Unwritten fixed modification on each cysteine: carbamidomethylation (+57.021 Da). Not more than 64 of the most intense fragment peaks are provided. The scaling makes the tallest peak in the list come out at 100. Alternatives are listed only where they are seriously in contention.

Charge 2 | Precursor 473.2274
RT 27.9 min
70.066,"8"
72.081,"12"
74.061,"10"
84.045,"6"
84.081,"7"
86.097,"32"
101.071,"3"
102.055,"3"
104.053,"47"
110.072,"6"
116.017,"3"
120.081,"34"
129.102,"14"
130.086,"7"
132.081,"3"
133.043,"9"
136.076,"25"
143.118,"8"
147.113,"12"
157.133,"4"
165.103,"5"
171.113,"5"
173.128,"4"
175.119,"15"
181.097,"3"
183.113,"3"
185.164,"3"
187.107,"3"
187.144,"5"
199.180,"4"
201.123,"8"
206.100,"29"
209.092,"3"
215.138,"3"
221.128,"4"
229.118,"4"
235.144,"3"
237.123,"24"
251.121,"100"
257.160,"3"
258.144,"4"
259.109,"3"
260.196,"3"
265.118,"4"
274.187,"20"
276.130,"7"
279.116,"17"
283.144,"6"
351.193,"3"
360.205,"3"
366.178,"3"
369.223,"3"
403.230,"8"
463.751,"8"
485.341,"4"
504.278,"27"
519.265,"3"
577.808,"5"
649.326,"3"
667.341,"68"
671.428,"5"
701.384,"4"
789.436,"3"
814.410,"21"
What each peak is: 175.119: y1 +R | 274.187: y2 +V | 403.230: y3 +E | 504.278: y4 +T | 667.341: y5 +Y | 814.410: y6 +F | 279.116: b2 +MF | 257.160: y2-NH3 | 649.326: y5-H2O | 251.121: a2 | 201.123: internal-EV-CO | 229.118: internal-EV | 237.123: internal-YT-CO | 265.118: internal-YT | 72.081: immonium V | 74.061: immonium T | 84.045: immonium E-H2O | 102.055: immonium E | 104.053: immonium M | 120.081: immonium F | 136.076: immonium Y
Peptide matches: {"MFYTEVR": "99%"}
Formula: C43H64N10O12S | Calculated mass: 944.4426 Da | Precursor mass error: -2.5 ppm | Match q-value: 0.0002 | Source protein: Peptidase M24 domain-containing protein (PSYICH_LOCUS6878, A0A9P0GDS9) | Protein positions: 263-269 | Organism: Psylliodes chrysocephalus | Neutral mass: 944.440 Da | Order not shown by the fragments: none

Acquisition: The sample was taken from Psylliodes chrysocephalus. Conditions of this sample: material: whole body, adult females (pool of 4). Proteolysis: trypsin. Fragmentation was carried out by HCD, with Q Exactive as the instrument.